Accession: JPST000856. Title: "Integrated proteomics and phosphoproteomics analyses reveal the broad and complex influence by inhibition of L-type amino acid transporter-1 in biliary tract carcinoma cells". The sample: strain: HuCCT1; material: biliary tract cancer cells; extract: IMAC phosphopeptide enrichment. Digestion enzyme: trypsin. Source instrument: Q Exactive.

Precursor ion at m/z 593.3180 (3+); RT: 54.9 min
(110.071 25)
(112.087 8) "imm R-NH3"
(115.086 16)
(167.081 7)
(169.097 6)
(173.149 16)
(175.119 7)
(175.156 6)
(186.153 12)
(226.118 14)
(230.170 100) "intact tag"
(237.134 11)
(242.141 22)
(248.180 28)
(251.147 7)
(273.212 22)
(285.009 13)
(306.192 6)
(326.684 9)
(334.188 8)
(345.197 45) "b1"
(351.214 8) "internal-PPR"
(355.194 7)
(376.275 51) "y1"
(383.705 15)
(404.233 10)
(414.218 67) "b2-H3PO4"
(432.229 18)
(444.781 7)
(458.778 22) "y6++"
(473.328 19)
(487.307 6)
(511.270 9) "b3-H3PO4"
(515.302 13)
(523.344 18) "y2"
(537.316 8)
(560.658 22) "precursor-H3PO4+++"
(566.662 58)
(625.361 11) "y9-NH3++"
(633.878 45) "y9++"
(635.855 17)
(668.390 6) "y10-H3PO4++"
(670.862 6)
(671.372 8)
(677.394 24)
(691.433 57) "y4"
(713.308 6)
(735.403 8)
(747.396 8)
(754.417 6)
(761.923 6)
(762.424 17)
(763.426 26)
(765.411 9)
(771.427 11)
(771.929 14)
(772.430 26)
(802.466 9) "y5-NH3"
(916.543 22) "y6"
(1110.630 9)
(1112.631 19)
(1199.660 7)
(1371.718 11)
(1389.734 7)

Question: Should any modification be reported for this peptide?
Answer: Yes, the peptide has a TMT 6/10/11-plex tag on the N-terminus, phosphorylation on S2 and a TMT 6/10/11-plex tag on K11.

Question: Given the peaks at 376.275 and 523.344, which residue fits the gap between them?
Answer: A difference of 147.069 is observed; it matches phenylalanine (F), residue mass 147.068.

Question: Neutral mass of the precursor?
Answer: Result 1776.932 Da; calc: (m/z − 1.00728) × 3.

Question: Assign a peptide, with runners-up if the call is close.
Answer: (+229.16)-DS(+79.97)PPRPQPAFK(+229.16)
Confidence: 99%
Other contenders: none close